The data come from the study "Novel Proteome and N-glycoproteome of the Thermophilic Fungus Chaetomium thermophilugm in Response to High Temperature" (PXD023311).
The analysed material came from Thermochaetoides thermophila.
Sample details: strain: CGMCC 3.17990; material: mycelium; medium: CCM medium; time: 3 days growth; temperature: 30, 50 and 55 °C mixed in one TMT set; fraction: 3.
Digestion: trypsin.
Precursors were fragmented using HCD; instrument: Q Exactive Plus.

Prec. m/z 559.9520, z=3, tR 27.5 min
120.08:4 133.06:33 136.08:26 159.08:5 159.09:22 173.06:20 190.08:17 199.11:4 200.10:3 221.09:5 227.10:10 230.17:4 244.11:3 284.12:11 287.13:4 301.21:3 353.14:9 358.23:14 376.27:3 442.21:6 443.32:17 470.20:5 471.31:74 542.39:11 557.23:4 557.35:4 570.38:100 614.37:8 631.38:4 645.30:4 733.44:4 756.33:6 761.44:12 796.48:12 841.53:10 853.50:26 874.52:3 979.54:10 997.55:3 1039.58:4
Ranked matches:
  (+229.16)-AGIVPEGWSAQYGN (99%)
Mods: a TMT 6/10/11-plex tag on the N-terminus
Theoretical neutral mass: 1676.8361 Da
Error: -1.2 ppm
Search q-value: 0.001
Protein's organism: Chaetomium thermophilum
Precursor neutral mass: 1676.834 Da
Order not shown by the fragments: P5-E6, S9-Q11
Annotated peaks: y1 (133.06) | y2 (190.08) | y3 (353.14) | b1 (301.21) | b2 (358.23) | b3 (471.31) | b4 (570.38) | b6 (796.48) | b7 (853.50) | b8 (1039.58) | y2-NH3 (173.06) | a3 (443.32) | a4 (542.39) | internal-SA (159.08) | internal-PE-CO (199.11) | internal-AQ (200.10) | internal-YG (221.09) | internal-PE (227.10) | internal-GW (244.11) | internal-PEG (284.12) | internal-SAQ (287.13) | internal-PEGW (470.20) | internal-PEGWS (557.23) | imm(Y) (136.08) | imm(W) (159.09) | whole tag (230.17)